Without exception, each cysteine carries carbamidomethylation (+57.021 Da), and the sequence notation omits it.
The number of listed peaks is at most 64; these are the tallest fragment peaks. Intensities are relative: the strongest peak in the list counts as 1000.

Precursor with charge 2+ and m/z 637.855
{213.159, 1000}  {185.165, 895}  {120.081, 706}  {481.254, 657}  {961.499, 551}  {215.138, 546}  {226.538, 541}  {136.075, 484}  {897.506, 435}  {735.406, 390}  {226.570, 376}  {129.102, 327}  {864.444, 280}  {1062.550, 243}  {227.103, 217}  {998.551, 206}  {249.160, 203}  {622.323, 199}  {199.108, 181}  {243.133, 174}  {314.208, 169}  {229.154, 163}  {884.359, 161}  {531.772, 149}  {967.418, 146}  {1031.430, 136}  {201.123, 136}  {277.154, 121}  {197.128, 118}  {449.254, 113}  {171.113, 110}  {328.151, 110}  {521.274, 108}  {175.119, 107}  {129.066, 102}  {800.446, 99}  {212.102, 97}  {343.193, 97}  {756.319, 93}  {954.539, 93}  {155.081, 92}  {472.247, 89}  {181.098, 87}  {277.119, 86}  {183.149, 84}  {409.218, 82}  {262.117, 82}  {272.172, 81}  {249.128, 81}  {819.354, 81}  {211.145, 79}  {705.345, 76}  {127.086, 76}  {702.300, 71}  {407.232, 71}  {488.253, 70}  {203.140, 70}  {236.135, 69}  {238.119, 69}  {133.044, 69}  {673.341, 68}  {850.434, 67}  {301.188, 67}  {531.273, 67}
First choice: IVTPELTNM[Oxidation]LK
Confidence: confident, 99%
Modified residues: oxidation on M9
Share of listed intensity explained: 47%
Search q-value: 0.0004
Precursor neutral mass: 1273.695 Da
Termini: one end was not made by the enzyme
Order taken from the database: I1-V2, M9-K11
Annotated peaks:
mz,ion
129.102,y1-18
185.165,a2
213.159,b2
314.208,b3
328.151,internal TPE
407.232,y3
449.254,y8-64^2
472.247,y8-18^2
481.254,y8^2
521.274,y4
531.772,y9^2
622.323,y5
735.406,y6
800.446,y7-64
864.444,y7
897.506,y8-64
961.499,y8
998.551,y9-64
1062.550,y9

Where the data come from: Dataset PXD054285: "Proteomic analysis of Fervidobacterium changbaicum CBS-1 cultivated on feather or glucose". The sample material stems from Fervidobacterium changbaicum. Sample details: strain: CBS-1; genome: CP026721. The peptides result from digestion with trypsin. The data come from Orbitrap Exploris 480.